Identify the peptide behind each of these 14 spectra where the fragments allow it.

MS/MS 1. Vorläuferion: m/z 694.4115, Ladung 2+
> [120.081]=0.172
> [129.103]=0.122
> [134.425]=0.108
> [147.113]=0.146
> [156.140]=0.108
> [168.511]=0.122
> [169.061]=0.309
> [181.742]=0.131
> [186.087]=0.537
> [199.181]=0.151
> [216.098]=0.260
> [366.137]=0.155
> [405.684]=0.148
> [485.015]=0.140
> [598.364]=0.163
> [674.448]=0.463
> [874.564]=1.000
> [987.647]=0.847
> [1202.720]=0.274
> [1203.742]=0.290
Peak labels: y8 = 874.564 | y9 = 987.647 | b2 = 186.087 | y6 = 674.448 | b2-NH3 = 169.061 | int. QS = 216.098 | y1 = 147.113 | y1-H2O = 129.103
Leading candidate: GQSQLTVVTTLLK
Posterior probability: 90%
Close rivals: nothing close

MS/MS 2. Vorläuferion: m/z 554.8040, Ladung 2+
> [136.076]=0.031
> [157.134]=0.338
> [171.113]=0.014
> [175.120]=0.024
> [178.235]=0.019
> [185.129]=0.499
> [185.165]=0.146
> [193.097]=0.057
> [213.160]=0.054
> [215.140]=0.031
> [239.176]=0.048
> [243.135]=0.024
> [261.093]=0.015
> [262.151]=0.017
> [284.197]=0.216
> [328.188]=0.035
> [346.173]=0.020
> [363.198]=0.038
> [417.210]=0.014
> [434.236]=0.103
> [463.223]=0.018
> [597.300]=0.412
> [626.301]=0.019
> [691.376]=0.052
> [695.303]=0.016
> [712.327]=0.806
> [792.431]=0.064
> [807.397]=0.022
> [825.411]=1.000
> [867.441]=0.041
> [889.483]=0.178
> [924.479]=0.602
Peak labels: y7 = 825.411 | y6 = 712.327 | y8 = 924.479 | b2 = 185.129 | y5 = 597.300 | a2 = 157.134 | b3 = 284.197 | int. LV-CO = 185.165 | y4 = 434.236 | int. LV = 213.160 | y3 = 363.198 | int. VID = 328.188 | imm(Y) = 136.076 | y1 = 175.120 | y7-H2O = 807.397 | y3-NH3 = 346.173 | y2 = 262.151 | y6-NH3 = 695.303 | y4-NH3 = 417.210
Leading candidate: ALVIDYATSR
Posterior probability: 99%
Close rivals: nothing close

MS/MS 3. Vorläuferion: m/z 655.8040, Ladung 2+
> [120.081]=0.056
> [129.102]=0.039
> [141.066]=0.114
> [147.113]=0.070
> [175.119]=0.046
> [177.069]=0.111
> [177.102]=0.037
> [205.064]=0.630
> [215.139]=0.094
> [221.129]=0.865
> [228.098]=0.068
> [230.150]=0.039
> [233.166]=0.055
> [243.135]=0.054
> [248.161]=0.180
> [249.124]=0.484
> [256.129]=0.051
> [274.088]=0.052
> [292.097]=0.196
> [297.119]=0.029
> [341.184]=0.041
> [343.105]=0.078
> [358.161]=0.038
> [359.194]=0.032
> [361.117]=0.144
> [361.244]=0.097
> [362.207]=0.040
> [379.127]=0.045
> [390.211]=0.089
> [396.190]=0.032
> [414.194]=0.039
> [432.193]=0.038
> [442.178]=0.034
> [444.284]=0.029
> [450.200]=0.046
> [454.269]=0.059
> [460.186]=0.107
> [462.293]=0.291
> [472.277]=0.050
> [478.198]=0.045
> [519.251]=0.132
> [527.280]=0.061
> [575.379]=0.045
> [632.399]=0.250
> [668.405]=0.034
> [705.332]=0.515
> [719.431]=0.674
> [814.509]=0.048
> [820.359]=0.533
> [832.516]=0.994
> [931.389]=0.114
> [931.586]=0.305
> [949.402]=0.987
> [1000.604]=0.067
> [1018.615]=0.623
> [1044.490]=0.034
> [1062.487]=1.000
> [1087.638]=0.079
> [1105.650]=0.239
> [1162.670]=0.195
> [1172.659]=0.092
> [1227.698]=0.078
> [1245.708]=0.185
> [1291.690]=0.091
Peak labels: y8 = 1062.487 | y7 = 949.402 | a2 = 221.129 | y6 = 820.359 | y5 = 705.332 | b2 = 249.124 | y4 = 519.251 | y7-H2O = 931.389 | int. IE-CO = 215.139 | y3 = 390.211 | imm(F) = 120.081 | int. IE = 243.135 | y1 = 175.119 | b3 = 362.207 | int. IED = 358.161
Leading candidate: TFIEDWETNR
Posterior probability: 99%
Close rivals: nothing close

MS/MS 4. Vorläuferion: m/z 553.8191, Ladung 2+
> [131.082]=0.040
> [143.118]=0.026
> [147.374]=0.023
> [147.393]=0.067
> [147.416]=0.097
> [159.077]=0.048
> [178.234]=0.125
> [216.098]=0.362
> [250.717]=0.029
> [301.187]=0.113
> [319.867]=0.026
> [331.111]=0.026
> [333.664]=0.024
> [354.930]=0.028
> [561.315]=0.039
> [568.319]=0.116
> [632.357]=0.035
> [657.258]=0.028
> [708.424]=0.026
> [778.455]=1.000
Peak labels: y8 = 778.455 | b3 = 216.098 | y6 = 568.319 | b2 = 159.077 | a2 = 131.082 | int. PIHAAA = 561.315
Leading candidate: SAGLPIHAAAAK
Posterior probability: 90%
Close rivals: nothing close

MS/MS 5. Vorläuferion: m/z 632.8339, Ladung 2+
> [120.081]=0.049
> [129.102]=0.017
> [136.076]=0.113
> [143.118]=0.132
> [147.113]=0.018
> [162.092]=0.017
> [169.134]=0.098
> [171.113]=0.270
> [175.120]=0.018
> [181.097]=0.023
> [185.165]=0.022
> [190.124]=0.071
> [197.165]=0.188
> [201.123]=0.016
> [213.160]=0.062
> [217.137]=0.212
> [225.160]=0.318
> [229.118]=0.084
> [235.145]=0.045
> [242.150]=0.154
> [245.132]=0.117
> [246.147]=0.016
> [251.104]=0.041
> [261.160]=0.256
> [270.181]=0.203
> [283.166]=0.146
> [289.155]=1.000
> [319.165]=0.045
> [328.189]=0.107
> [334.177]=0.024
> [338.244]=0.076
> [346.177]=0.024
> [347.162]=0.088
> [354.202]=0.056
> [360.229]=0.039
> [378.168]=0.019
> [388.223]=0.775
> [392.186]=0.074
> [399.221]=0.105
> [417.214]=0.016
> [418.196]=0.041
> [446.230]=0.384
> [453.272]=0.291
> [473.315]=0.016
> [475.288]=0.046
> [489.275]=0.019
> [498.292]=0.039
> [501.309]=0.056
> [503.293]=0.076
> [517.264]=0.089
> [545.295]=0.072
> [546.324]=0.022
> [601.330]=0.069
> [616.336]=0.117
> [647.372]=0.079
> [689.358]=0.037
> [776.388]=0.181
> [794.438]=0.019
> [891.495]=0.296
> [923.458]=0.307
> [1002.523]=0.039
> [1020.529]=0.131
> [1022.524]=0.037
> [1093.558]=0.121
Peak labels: y8 = 891.495 | a2 = 217.137 | y9 = 1020.529 | b2 = 245.132 | y6 = 647.372 | imm(F) = 120.081 | y4 = 475.288 | y9-H2O = 1002.523 | a3 = 346.177 | y5 = 546.324 | y7 = 794.438 | y1 = 147.113 | y1-H2O = 129.102
Leading candidate: IMEPFTASQLK
Posterior probability: 60%
Close rivals: LMEPFTASQLK (confidence 30%)

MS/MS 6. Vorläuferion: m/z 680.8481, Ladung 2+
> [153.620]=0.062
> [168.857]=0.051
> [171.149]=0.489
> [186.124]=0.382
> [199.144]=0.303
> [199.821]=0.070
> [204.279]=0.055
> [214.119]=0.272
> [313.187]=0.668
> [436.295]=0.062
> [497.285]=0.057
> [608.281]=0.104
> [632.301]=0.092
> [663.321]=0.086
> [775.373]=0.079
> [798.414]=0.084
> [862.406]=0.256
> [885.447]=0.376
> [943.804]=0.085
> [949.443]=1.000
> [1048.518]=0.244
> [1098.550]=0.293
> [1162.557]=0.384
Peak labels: y9 = 949.443 | b3 = 313.187 | a2 = 171.149 | y11 = 1162.557 | int. VN-CO = 186.124 | y9-CH4SO = 885.447 | b2 = 199.144 | y11-CH4SO = 1098.550 | int. VN = 214.119 | y8 = 862.406 | y10 = 1048.518 | y8-CH4SO = 798.414 | y7 = 775.373
Leading candidate: VVNVSSSM[+15.9949]GHLSK
Posterior probability: 90%
Close rivals: nothing close

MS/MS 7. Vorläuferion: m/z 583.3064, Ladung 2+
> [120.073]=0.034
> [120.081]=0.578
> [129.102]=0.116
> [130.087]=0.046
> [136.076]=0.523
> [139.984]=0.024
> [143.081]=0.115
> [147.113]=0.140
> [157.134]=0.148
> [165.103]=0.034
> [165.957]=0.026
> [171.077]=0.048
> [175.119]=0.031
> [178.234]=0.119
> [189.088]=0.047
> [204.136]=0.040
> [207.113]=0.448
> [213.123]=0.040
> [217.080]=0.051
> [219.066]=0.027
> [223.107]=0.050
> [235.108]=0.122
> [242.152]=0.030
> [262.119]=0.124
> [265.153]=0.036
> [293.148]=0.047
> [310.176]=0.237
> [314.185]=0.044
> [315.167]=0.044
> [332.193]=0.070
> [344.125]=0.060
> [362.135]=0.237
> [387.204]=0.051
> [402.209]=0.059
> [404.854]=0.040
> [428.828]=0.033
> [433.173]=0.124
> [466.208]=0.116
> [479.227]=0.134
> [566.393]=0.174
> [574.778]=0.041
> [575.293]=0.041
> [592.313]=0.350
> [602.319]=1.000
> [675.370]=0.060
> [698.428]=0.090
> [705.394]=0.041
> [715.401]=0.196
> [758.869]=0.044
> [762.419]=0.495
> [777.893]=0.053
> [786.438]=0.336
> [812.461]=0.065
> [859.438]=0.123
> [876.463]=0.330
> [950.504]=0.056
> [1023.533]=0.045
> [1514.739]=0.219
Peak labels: imm(F) = 120.081 | y7 = 762.419 | y5 = 592.313 | y8 = 876.463 | y1 = 147.113 | y4 = 479.227 | y8-NH3 = 859.438 | y1-H2O = 129.102 | b2 = 143.081 | y3 = 332.193 | y8-CH4SO = 812.461 | y1-NH3 = 130.087 | y9 = 1023.533 | y3-NH3 = 315.167 | y3-H2O = 314.185 | y5-NH3 = 575.293 | y6 = 705.394 | y2 = 204.136
Leading candidate: AAFNGLLM[+15.9949]QGK
Posterior probability: 99%
Close rivals: nothing close

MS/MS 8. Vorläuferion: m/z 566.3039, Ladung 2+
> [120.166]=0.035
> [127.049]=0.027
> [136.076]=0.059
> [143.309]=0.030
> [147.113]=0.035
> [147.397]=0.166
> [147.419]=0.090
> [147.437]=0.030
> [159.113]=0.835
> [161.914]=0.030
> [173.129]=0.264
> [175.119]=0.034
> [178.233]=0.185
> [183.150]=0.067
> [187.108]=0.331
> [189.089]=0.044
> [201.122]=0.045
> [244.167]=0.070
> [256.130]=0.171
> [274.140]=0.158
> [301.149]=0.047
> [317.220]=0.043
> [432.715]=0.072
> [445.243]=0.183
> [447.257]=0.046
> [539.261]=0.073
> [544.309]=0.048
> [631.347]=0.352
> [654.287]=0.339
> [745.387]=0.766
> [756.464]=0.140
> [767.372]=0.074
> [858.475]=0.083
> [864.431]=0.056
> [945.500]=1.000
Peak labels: y9 = 945.500 | a2 = 159.113 | y7 = 745.387 | y6 = 631.347 | b2 = 187.108 | int. SI-CO = 173.129 | y4 = 445.243 | b3-H2O = 256.130 | b3 = 274.140 | y8 = 858.475 | y2 = 244.167 | y5 = 544.309 | int. NSV = 301.149 | int. SI = 201.122 | y1 = 147.113
Leading candidate: SVSINSVSNPK
Posterior probability: 99%
Close rivals: nothing close

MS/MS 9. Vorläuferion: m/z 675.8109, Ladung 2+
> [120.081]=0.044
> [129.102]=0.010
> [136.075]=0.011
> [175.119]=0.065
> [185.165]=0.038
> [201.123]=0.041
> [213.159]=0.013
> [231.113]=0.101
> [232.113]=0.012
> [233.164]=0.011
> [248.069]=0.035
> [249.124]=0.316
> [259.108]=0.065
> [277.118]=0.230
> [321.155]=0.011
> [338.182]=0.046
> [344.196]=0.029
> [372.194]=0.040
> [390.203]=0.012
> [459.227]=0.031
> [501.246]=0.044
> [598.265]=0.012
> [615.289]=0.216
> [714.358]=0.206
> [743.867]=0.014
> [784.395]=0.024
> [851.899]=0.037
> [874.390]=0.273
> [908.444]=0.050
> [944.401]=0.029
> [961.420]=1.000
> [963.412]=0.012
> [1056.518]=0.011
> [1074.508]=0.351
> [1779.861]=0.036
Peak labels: y7 = 961.420 | y8 = 1074.508 | a2 = 249.124 | y6 = 874.390 | b2 = 277.118 | y4 = 615.289 | y5 = 714.358 | y1 = 175.119 | b2-H2O = 259.108 | y2 = 338.182 | y3 = 501.246 | imm(F) = 120.081 | int. IS = 201.123 | b3-H2O = 372.194 | int. SC[+57.0215] = 248.069 | b4-H2O = 459.227 | y7-NH3 = 944.401 | b3 = 390.203 | y4-NH3 = 598.265 | imm(Y) = 136.075 | y2-NH3 = 321.155
Leading candidate: EFISC[+57.0215]VNYYR
Posterior probability: 99%
Close rivals: nothing close

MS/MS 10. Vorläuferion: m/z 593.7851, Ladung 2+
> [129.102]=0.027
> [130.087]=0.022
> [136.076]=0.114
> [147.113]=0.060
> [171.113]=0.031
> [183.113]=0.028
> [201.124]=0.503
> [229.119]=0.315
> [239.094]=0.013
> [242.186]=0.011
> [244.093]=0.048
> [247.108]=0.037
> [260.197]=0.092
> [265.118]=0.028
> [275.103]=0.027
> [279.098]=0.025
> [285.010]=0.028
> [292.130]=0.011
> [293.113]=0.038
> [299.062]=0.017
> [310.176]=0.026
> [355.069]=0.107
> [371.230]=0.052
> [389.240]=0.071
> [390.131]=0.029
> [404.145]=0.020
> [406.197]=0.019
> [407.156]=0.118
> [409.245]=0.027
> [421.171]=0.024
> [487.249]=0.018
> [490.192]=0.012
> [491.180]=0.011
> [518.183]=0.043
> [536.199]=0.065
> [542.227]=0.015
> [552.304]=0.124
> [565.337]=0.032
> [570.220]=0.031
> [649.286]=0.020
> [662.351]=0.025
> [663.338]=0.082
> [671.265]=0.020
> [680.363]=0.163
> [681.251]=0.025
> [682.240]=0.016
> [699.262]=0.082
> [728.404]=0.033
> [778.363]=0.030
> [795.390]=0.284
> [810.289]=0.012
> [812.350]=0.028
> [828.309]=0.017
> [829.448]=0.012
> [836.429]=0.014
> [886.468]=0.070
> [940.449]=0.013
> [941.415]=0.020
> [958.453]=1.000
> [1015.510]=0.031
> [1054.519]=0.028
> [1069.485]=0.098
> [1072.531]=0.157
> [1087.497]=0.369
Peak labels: y7 = 958.453 | a2 = 201.124 | y8 = 1087.497 | b2 = 229.119 | y6 = 795.390 | y5 = 680.363 | y4 = 552.304 | int. YDQ = 407.156 | imm(Y) = 136.076 | y8-H2O = 1069.485 | y2 = 260.197 | y5-NH3 = 663.338 | y3 = 389.240 | int. EYDQ = 536.199 | y1 = 147.113 | y3-H2O = 371.230 | int. DQ = 244.093 | int. EY = 293.113 | int. YDQY = 570.220 | y6-NH3 = 778.363 | int. EY-CO = 265.118 | int. EY-H2O = 275.103 | y1-H2O = 129.102 | y5-H2O = 662.351 | int. YD = 279.098 | int. QYE = 421.171 | y1-NH3 = 130.087 | int. YEL = 406.197 | y7-H2O = 940.449 | int. QY = 292.130 | y2-H2O = 242.186
Leading candidate: VEYDQYELK
Posterior probability: 99%
Close rivals: nothing close

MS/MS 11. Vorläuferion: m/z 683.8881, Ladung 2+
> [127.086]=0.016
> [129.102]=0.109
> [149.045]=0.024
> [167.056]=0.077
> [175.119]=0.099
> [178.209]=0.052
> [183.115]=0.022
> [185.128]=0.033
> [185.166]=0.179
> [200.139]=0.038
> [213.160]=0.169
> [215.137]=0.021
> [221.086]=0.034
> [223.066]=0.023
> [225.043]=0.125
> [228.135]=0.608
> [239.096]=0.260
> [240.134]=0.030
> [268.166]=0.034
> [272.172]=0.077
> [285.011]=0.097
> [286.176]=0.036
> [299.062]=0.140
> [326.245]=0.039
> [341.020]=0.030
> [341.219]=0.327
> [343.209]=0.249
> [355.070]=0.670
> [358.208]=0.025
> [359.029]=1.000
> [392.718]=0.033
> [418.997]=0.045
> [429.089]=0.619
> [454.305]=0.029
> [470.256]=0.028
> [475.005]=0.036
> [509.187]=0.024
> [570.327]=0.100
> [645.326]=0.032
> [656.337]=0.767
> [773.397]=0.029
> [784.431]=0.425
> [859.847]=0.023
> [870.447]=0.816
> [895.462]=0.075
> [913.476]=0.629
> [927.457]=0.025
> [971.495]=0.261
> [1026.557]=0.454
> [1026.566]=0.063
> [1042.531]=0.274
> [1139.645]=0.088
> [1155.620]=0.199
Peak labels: y6 = 656.337 | y8 = 913.476 | b2 = 228.135 | y9 = 1026.557 | y7 = 784.431 | b3 = 341.219 | y3 = 343.209 | y10^2+ = 570.327 | y1 = 175.119 | y10 = 1139.645 | y2 = 272.172 | y8-H2O = 895.462 | a2 = 200.139 | y7^2+ = 392.718 | b4 = 454.305
Leading candidate: LNILEKPTDAPR
Posterior probability: 99%
Close rivals: nothing close

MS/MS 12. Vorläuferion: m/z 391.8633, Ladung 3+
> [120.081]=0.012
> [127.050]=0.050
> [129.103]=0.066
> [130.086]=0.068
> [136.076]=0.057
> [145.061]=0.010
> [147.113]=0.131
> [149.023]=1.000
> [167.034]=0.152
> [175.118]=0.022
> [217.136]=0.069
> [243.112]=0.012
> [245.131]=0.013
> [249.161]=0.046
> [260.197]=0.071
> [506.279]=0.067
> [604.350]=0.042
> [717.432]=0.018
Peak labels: y1 = 147.113 | y2 = 260.197 | y1-NH3 = 130.086 | y1-H2O = 129.103 | y6 = 604.350 | y7 = 717.432 | a2 = 145.061
Leading candidate: GDM[+15.9949]HIGGVMLK
Posterior probability: 90%
Close rivals: nothing close

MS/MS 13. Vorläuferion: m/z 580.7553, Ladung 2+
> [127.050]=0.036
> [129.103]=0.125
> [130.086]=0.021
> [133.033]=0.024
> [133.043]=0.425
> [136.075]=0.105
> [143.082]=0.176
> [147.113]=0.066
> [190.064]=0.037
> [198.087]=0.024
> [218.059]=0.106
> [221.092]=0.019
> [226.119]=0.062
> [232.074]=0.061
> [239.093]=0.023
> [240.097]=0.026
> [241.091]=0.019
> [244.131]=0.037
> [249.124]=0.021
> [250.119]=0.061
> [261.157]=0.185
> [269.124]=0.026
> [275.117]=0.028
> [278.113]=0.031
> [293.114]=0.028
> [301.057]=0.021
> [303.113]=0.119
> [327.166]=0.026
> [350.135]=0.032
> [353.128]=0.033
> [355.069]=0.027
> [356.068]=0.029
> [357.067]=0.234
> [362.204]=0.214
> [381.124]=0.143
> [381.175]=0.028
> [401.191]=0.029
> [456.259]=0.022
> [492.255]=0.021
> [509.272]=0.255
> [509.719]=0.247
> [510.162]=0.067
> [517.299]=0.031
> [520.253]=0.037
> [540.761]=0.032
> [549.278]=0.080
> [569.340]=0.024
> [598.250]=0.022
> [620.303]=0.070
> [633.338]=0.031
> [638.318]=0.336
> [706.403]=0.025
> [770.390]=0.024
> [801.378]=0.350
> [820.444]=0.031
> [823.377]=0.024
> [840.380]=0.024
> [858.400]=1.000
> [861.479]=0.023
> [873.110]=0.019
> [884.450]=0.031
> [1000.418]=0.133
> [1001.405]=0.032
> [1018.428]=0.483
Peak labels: y7 = 858.400 | y8 = 1018.428 | imm(C(cam)) = 133.043 | y6 = 801.378 | y5 = 638.318 | y4 = 509.272 | y8^2+ = 509.719 | y3 = 362.204 | y2 = 261.157 | b2 = 143.082 | int. C[+57.0215]GY = 381.124 | y8-H2O = 1000.418 | y1-H2O = 129.103 | b3 = 303.113 | int. C[+57.0215]G = 218.059 | imm(Y) = 136.075 | y5-H2O = 620.303 | y1 = 147.113 | int. AC[+57.0215] = 232.074 | y2-NH3 = 244.131 | int. C[+57.0215]G-CO = 190.064 | int. GYE = 350.135 | y8-NH3 = 1001.405 | y6^2+ = 401.191 | int. YE = 293.114 | a3 = 275.117 | int. FT = 249.124 | y1-NH3 = 130.086 | int. GY = 221.092
Leading candidate: AAC[+57.0215]GYEFTNK
Posterior probability: 99%
Close rivals: nothing close

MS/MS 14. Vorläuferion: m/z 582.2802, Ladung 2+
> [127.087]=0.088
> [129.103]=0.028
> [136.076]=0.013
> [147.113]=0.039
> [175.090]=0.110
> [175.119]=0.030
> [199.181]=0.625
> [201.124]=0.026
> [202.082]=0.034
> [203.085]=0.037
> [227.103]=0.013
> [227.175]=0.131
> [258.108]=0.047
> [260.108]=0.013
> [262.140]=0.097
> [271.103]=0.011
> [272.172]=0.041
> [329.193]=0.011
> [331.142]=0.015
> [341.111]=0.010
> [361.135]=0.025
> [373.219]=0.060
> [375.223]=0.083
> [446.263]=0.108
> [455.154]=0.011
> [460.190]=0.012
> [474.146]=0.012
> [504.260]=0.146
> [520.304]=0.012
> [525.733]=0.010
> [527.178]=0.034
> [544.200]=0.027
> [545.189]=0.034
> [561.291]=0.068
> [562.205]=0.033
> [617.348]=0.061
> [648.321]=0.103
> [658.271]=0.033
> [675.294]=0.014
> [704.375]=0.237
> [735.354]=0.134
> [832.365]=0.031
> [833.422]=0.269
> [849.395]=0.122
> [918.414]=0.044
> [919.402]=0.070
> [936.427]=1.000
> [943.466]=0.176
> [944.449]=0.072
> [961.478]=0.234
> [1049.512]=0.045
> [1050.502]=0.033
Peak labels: y7 = 833.422 | y6 = 704.375 | y8 = 961.478 | y8-H2O = 943.466 | y4 = 504.260 | a2 = 175.090 | y8-NH3 = 944.449 | y5 = 617.348 | y3 = 373.219 | y2 = 272.172 | b2 = 203.085 | y1 = 175.119 | b3 = 331.142 | b4 = 460.190
Leading candidate: AMQESIMTPR
Posterior probability: 99%
Close rivals: nothing close

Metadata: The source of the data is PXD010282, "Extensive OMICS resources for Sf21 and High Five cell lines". Species in the dataset: Spodoptera frugiperda and Trichoplusia ni. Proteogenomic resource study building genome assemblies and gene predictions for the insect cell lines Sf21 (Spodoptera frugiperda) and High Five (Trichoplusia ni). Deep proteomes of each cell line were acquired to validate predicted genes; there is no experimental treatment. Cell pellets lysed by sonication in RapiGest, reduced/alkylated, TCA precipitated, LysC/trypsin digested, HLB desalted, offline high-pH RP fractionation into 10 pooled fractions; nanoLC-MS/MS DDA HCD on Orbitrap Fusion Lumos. Cleaved with trypsin. Fragment peaks have been charge-reduced to 1+ wherever their charge could be determined.